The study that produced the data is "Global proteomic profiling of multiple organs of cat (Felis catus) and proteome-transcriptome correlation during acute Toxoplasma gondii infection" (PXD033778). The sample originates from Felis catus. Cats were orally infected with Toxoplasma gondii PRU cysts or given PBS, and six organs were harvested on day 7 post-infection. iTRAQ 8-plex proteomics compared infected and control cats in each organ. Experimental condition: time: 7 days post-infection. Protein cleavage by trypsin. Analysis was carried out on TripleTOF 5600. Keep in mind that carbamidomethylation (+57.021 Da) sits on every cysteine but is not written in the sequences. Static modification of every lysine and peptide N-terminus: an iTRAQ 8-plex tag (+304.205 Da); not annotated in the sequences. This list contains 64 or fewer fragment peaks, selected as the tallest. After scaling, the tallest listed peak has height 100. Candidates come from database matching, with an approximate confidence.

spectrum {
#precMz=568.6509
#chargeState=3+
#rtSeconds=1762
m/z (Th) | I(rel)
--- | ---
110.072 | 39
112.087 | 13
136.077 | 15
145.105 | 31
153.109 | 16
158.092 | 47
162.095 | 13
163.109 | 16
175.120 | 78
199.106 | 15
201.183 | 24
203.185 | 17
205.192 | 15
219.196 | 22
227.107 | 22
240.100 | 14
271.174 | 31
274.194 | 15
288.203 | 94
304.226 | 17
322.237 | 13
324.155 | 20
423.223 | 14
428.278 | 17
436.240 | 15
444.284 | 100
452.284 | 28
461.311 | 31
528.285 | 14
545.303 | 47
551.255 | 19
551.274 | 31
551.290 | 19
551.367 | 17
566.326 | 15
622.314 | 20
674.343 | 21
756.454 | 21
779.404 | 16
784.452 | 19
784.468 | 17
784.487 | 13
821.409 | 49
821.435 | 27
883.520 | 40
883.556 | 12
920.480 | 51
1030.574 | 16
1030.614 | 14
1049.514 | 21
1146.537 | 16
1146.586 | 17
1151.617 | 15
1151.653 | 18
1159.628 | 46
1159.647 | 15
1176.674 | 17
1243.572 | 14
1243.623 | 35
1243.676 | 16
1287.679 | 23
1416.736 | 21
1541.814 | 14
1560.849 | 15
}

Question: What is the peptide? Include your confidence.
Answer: RPPEVFEQEIR (99%)

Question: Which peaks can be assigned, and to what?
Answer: 112.087: immonium R-NH3, 158.092: y1-NH3, 175.120: y1, 271.174: y2-NH3, 288.203: y2, 324.155: PPE internal, 423.223: PPEV internal, 461.311: b1, 528.285: y4-NH3, 545.303: y4, 622.314: y10 2+, 674.343: y5, 784.468: b4, 821.409: y6, 883.520: b5, 920.480: y7, 1030.614: b6, 1049.514: y8, 1146.586: y9, 1159.647: b7, 1243.623: y10, 1287.679: b8, 1416.736: b9